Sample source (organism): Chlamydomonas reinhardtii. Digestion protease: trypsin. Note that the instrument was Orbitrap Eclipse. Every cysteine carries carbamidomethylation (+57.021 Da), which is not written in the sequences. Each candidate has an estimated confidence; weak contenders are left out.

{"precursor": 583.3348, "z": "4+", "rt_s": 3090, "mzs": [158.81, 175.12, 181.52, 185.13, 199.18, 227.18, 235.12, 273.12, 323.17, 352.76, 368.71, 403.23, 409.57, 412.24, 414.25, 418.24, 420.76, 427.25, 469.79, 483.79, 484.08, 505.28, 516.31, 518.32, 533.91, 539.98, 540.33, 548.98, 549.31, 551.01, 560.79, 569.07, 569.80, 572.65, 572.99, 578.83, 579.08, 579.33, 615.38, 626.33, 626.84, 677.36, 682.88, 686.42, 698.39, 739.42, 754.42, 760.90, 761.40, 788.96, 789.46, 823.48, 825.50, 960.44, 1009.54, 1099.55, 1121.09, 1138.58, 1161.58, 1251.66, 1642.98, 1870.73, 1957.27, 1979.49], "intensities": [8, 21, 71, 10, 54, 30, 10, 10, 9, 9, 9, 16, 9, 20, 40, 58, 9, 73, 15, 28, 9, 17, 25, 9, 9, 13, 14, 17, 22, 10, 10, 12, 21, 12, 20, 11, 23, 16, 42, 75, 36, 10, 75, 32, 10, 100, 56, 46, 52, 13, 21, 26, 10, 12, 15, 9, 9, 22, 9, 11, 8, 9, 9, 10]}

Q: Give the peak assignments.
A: 175.12 y1, 403.23 y3, 516.31 y4, 615.38 y5, 686.42 y6, 823.48 y7, 412.24 y7++, 1009.54 y9, 505.28 y9++, 1138.58 y10, 569.80 y10++, 1251.66 y11, 682.88 y12++, 739.42 y13++, 788.96 y14++, 414.25 b4, 626.33 b6, 754.42 b7, 427.25 b8++, 483.79 b9++, 540.33 b10++, 548.98 b15+++, 572.65 b16+++, 273.12 y2-NH3, 560.79 y10-H2O++, 368.71 b7-H2O++, 418.24 b8-H2O++, 578.83 prec-H2O++++, 579.08 prec-NH3++++, 199.18 internal LL-CO, 227.18 internal LL, 549.31 b15+++ isotope, 572.99 b16+++ isotope, 579.33 prec-NH3++++ isotope, 789.46 y14++ isotope

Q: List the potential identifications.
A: RGISPDKVLLLEGEHAVLLDR
Reliability: confident, 99%

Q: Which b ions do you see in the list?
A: b4, b6, b7, b8, b9, b10, b15 and b16.

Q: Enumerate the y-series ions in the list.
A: y1, y3, y4, y5, y6, y7, y9, y10, y11, y12, y13 and y14.

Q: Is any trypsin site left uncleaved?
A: Missed cleavages: 2; C-terminal to R1 and K7.